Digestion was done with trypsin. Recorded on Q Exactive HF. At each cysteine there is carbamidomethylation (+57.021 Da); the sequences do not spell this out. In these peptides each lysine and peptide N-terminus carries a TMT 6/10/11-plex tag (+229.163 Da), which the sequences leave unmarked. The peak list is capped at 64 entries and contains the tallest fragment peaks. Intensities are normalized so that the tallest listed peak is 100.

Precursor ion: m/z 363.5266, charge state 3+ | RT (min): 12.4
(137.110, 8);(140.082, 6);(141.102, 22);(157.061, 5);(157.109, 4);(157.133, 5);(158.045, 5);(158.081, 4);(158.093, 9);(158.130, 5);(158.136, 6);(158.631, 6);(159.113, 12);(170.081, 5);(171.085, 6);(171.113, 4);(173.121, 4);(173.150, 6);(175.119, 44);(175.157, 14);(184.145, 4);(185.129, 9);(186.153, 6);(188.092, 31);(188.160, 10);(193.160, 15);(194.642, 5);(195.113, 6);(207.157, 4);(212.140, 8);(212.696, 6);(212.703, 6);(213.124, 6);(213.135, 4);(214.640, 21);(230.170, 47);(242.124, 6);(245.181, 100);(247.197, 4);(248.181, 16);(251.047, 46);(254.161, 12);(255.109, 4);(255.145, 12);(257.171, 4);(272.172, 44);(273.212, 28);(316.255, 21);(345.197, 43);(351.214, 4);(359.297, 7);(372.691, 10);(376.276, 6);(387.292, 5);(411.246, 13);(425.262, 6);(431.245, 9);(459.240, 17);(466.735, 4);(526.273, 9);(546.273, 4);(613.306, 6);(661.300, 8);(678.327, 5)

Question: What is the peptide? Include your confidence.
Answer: DNSDRPR
ID confidence: high, 99%
Next best: none in contention

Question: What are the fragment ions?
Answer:
157.109 y1-H2O
158.093 y1-NH3
175.119 y1
214.640 y3++
230.170 tag ion
254.161 y2-H2O
255.145 y2-NH3
272.172 y2
345.197 b1
372.691 y6++
411.246 y3-NH3
431.245 a2
459.240 b2
526.273 y4-NH3
546.273 b3
613.306 y5-NH3
661.300 b4

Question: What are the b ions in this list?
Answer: b1, b2, b3 and b4.